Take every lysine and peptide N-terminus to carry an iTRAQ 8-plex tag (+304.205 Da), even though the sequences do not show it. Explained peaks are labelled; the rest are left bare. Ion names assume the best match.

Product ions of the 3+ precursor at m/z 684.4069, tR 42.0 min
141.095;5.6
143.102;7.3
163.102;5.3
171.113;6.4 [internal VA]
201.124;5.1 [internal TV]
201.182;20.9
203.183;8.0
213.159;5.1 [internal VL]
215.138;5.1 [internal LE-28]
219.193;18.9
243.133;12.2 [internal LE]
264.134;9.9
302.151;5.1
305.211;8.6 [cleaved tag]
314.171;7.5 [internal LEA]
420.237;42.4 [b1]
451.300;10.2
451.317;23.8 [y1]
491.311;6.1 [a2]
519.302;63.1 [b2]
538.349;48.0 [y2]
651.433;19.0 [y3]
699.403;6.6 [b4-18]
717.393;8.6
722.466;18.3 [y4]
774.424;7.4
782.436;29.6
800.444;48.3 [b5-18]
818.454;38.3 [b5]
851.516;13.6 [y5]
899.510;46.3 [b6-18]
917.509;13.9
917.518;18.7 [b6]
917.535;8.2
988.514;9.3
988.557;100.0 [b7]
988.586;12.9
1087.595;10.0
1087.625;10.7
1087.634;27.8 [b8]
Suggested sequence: DVPTTVAVLEALSK
Confidence: 0.99
Elemental formula: C78[13C]14H159N21[15N]2O28 | Precursor error: -7.1 ppm | Matched intensity: 74% | Bond coverage: 11 of 13 | From protein: Squalene cyclase C-terminal domain-containing protein (TEU_04005, A0A097QSY1) | Position in protein: 477-490 | Measured neutral mass: 2050.199 Da

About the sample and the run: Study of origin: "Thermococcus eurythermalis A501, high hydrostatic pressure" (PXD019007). Derived from Thermococcus eurythermalis. The sample: strain: A501; material: cells; medium: Thermococcales rich medium; genome: CP008887-CP008888. Enzymatic digestion was performed using trypsin. Spectra were acquired on TripleTOF 5600.